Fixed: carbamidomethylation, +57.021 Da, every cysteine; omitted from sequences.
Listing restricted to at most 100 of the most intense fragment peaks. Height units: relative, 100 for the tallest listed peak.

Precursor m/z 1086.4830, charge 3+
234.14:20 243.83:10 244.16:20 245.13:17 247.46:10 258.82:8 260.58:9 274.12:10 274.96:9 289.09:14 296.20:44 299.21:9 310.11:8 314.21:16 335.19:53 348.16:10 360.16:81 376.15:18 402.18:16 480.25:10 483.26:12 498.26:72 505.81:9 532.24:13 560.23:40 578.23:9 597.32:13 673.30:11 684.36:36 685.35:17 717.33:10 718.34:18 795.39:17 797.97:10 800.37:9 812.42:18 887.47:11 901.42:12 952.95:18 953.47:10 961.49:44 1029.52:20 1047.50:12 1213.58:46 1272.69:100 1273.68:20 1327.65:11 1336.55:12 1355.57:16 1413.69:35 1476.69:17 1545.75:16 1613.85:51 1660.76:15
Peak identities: y2 = 234.14; y3 = 335.19; internal PFD = 360.16; internal IQC = 402.18; y4-H2O = 480.25; y4 = 498.26; internal PFDMS = 578.23; y5 = 597.32; y6 = 684.36; y7-NH3 = 795.39; y7 = 812.42; y10 = 1213.58; b12-H2O = 1336.55; y12 = 1413.69
Candidate sequences: {"AM[Oxidation]FESQGEDELTPFDMSIQCIQSVYTSK": "50%", "AMFESQGEDELTPFDM[Oxidation]SIQCIQSVYTSK": "35%"}
Source protein: X-ray repair cross-complementing protein 6 (Xrcc6, P23475)

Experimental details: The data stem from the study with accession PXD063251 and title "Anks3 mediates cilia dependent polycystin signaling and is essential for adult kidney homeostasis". Organism(s): Mus musculus. Anti-Anks3 immunoprecipitation with Protein G magnetic beads; SDS-PAGE, 75 kDa band excised, in-gel reduction, alkylation and trypsin digestion; nanoACQUITY C18 nanoLC, Orbitrap HCD MS/MS, label-free quantitation, triplicate injections. Experimental condition: strain: Pkd1 flox/flox; Pax8rtTA; TetOCre; material: primary kidney cell culture; extract: anti-Anks3 immunoprecipitate, 75 kDa gel band. Peptides were produced with trypsin as the protease. The measurements were made on Q Exactive Plus.